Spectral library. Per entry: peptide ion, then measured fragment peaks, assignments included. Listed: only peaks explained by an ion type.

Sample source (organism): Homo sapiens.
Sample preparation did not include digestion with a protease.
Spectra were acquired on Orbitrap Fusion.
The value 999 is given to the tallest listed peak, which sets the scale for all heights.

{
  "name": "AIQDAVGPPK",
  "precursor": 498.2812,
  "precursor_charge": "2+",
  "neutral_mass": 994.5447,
  "peaks": [[101.070, 131, "Q immonium"], [127.087, 93, "int. GP-CO"], [129.103, 84, "y1-H2O"], [130.087, 15, "y1-NH3"], [147.113, 50, "y1"], [155.082, 168, "int. GP"], [157.134, 921, "a2"], [171.113, 16, "int. AV"], [185.129, 155, "b2"], [226.156, 60, "y2-H2O"], [244.093, 103, "int. QD"], [244.166, 280, "y2"], [252.134, 28, "int. GPP"], [313.188, 17, "b3"], [315.131, 80, "int. QDA"], [323.209, 92, "y3-H2O"], [341.218, 832, "y3"], [398.240, 999, "y4"], [568.345, 324, "y6"], [683.373, 578, "y7"], [793.422, 468, "y8-H2O"], [794.405, 701, "y8-NH3"], [811.432, 800, "y8"]]
}
Confidence: 0.99

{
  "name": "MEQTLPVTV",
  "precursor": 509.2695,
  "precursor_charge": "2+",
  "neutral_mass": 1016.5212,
  "peaks": [[101.070, 141, "Q immonium"], [104.053, 173, "M immonium"], [118.086, 315, "y1"], [169.134, 456, "int. PV-CO"], [183.149, 71, "int. LP-CO"], [197.129, 403, "int. PV"], [201.124, 279, "y2-H2O"], [211.145, 42, "int. LP"], [215.139, 114, "int. TL"], [219.134, 999, "y2"], [233.096, 232, "a2"], [240.099, 106, "int. EQ-H2O"], [258.109, 103, "int. EQ"], [261.091, 332, "b2"], [280.165, 126, "int. PVT-H2O"], [298.177, 212, "int. PVT"], [300.192, 86, "y3-H2O"], [341.145, 284, "int. EQT-H2O"], [359.158, 67, "int. EQT"], [389.150, 241, "b3"], [397.245, 325, "y4-H2O"], [415.256, 146, "y4"], [472.187, 519, "b4-H2O"], [490.197, 382, "b4"], [575.287, 177, "a5"], [585.272, 386, "b5-H2O"], [603.283, 319, "b5"]]
}
Confidence: 0.99

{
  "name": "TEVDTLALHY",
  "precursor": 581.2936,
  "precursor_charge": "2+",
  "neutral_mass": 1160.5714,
  "peaks": [[102.055, 76, "E immonium"], [110.071, 484, "H immonium"], [136.076, 107, "Y immonium"], [189.088, 34, "int. DT-CO"], [203.103, 999, "a2"], [213.087, 38, "b2-H2O"], [215.140, 36, "int. TL"], [217.082, 86, "int. DT"], [223.155, 41, "int. LH-CO"], [231.098, 893, "b2"], [251.150, 193, "int. LH"], [301.129, 91, "y2-H2O"], [312.155, 111, "b3-H2O"], [316.151, 82, "int. VDT"], [319.140, 922, "y2"], [322.188, 115, "int. ALH"], [330.166, 113, "b3"], [401.203, 223, "int. DTLA"], [432.226, 226, "y3"], [503.261, 183, "y4"], [616.347, 64, "y5"], [717.393, 255, "y6"], [814.414, 61, "y7-H2O"], [832.420, 371, "y7"], [913.485, 38, "y8-H2O"], [931.489, 365, "y8"]]
}
Confidence: 0.99